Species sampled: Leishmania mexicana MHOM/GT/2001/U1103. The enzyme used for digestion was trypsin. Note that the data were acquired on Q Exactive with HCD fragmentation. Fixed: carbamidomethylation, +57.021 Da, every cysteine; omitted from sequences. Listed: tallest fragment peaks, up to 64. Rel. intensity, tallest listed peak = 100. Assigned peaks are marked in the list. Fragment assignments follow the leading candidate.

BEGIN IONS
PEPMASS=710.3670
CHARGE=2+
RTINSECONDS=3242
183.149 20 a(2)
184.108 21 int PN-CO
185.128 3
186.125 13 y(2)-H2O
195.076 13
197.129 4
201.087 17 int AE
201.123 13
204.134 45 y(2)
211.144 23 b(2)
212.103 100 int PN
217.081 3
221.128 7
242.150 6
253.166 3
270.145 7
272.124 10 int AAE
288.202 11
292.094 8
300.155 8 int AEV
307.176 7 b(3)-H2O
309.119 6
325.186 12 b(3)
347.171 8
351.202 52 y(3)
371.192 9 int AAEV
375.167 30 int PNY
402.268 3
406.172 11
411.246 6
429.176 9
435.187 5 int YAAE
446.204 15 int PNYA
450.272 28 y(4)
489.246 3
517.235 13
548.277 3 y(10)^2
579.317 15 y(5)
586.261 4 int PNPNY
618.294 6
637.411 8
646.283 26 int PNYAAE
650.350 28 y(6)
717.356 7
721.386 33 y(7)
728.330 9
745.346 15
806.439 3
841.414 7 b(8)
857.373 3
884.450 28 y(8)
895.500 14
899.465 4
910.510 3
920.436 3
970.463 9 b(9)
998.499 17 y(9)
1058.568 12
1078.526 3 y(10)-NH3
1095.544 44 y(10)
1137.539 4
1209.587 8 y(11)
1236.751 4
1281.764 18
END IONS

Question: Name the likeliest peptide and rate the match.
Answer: LPNPNYAAEVFGK 99%